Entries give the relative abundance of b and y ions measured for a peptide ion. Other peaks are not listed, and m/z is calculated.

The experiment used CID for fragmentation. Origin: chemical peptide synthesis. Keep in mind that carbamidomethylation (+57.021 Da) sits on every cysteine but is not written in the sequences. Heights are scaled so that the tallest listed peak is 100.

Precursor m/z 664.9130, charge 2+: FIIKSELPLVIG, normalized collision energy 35
189.123 1 y2
261.160 2 b2
374.244 2 b3
464.779 2 b8^2
498.329 18 y5
502.339 3 b4
521.321 8 b9^2
570.855 100 b10^2
611.413 3 y6
627.397 76 b11^2
718.413 3 b6
827.487 1 y8
831.497 20 b7
1041.634 8 b9
1068.666 2 y10
1140.703 32 b10

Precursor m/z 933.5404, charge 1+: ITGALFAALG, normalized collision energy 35
478.266 2 y5
603.350 4 b6
674.387 11 b7
719.409 4 y8
745.424 44 b8
858.508 100 b9

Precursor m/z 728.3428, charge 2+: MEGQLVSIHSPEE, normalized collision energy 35
261.090 36 b2
318.112 68 b3
356.169 8 y6^2
399.685 20 y7^2
505.761 4 y9^2
541.769 4 b10^2
590.295 40 b11^2
598.247 48 y5
654.816 100 b12^2
658.323 12 b6
662.823 36 y12^2
711.331 32 y6
798.363 8 y7
1138.574 16 y10
1179.583 20 b11
1195.595 84 y11
1308.625 28 b12

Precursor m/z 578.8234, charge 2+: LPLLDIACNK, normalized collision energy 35
211.144 13 b2
261.156 5 y2
324.228 18 b3
421.186 11 y3
437.312 9 b4
473.755 2 y8^2
492.223 19 y4
522.281 100 y9^2
552.339 16 b5
605.308 19 y5
665.423 7 b6
720.334 51 y6
736.460 7 b7
833.419 37 y7
896.491 10 b8
946.503 30 y8
1010.534 2 b9
1043.555 7 y9

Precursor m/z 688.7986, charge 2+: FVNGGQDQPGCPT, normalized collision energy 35
217.118 23 y2
361.187 3 b3
377.149 4 y3
418.208 1 b4
475.230 1 b5
531.223 100 y5
603.289 7 b6
659.282 13 y6
718.315 9 b7
774.309 8 y7
846.374 77 b8
902.367 2 y8
943.427 1 b9
959.389 2 y9
1000.448 4 b10
1016.410 3 y10
1160.479 81 b11

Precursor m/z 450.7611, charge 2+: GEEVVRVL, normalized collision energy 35
132.102 7 y1
187.071 36 b2
231.170 38 y2
316.114 27 b3
335.680 6 b6^2
357.729 28 y6^2
385.214 26 b7^2
387.271 67 y3
415.182 68 b4
422.250 3 y7^2
486.340 100 y4
514.251 34 b5
585.408 50 y5
670.352 60 b6
714.451 52 y6
769.420 41 b7

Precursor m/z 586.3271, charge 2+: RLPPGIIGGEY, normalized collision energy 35
182.081 8 y1
270.192 40 b2
311.124 4 y2
367.245 5 b3
368.145 4 y3
374.247 3 b7^2
425.167 25 y4
431.269 18 b9^2
495.790 100 b10^2
521.319 2 b5
538.251 46 y5
634.404 66 b6
651.335 1 y6
747.488 64 b7
804.509 17 b8
805.409 12 y8
861.531 15 b9
902.462 58 y9
990.573 31 b10

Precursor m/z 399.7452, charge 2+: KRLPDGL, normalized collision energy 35
132.102 11 y1
189.123 34 y2
248.174 4 b4^2
285.203 22 b2
304.150 5 y3
305.687 100 b5^2
334.198 37 b6^2
335.698 5 y6^2
495.340 6 b4
514.287 24 y5
610.367 45 b5
667.389 9 b6
670.388 23 y6

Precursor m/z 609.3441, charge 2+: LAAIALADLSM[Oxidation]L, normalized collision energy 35
185.128 2 b2
256.166 7 b3
279.137 8 y2
366.169 22 y3
369.250 13 b4
440.287 27 b5
479.253 20 y4
553.371 100 b6
594.280 59 y5
624.408 64 b7
665.317 98 y6
739.435 23 b8
778.401 30 y7
849.439 30 y8
852.519 34 b9
939.551 13 b10
962.523 5 y9
1033.560 2 y10
1086.586 38 b11

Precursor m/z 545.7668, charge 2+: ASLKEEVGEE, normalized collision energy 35
159.076 1 b2
272.160 1 b3
277.103 5 y2
329.674 1 b6^2
334.124 31 y3
400.255 7 b4
407.719 3 b8^2
433.193 25 y4
466.732 13 y8^2
472.240 47 b9^2
510.248 7 y9^2
529.298 5 b5
562.235 5 y5
658.341 30 b6
691.278 12 y6
757.409 100 b7
814.430 22 b8
819.373 15 y7
932.457 13 y8
943.473 82 b9

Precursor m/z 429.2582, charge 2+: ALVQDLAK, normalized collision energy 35
147.113 2 y1
185.128 35 b2
218.150 4 y2
284.197 11 b3
287.663 4 y5^2
331.234 2 y3
337.198 28 y6^2
393.740 15 y7^2
412.255 6 b4
446.261 6 y4
527.282 2 b5
574.320 31 y5
640.366 4 b6
673.388 100 y6
711.404 5 b7

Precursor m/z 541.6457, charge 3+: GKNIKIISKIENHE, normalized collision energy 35
186.124 12 b2
200.085 3 y3^2
271.176 1 b5^2
285.119 7 y2
300.167 3 b3
321.148 4 y5^2
327.719 6 b6^2
384.261 6 b7^2
385.196 12 y6^2
399.162 11 y3
413.251 11 b4
427.777 4 b8^2
428.712 13 y7^2
485.254 25 y8^2
491.824 21 b9^2
528.205 14 y4
548.366 2 b10^2
605.843 25 y10^2
612.887 9 b11^2
641.289 37 y5
654.430 17 b6
662.385 16 y11^2
669.909 5 b12^2
719.407 100 y12^2
738.438 41 b13^2
767.514 8 b7
769.384 7 y6
783.454 3 y13^2
854.546 8 b8
856.416 15 y7
969.500 7 y8
982.641 2 b9
1082.584 2 y9

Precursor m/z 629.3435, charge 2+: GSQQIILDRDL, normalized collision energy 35
247.129 13 y2
273.119 3 b3
401.178 10 b4
403.230 36 y3
429.258 2 y7^2
493.287 2 y8^2
506.283 14 b9^2
514.262 47 b5
518.257 66 y4
557.317 19 y9^2
563.796 100 b10^2
600.833 6 y10^2
740.430 37 b7
744.425 100 y6
855.457 13 b8
857.509 27 y7
985.568 15 y8
1011.558 42 b9
1126.585 6 b10

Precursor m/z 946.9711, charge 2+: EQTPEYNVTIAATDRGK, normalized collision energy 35
359.156 2 b3
360.235 13 y3
475.262 5 y4
573.317 1 y11^2
576.310 13 y5
585.251 2 b5
647.347 21 y6
654.849 10 y12^2
718.384 54 y7
719.370 12 y13^2
748.315 2 b6
767.897 100 y14^2
818.420 49 y15^2
831.468 17 y8
845.408 6 b15^2
862.358 2 b7
873.918 16 b16^2
882.450 27 y16^2
932.516 43 y9
961.426 2 b8
1031.584 14 y10
1062.474 2 b9
1145.627 26 y11
1175.558 7 b10
1246.595 3 b11
1308.691 17 y12
1317.632 3 b12
1418.680 1 b13
1437.733 4 y13
1533.707 4 b14
1534.786 38 y14
1635.834 5 y15
1689.808 1 b15
1746.829 3 b16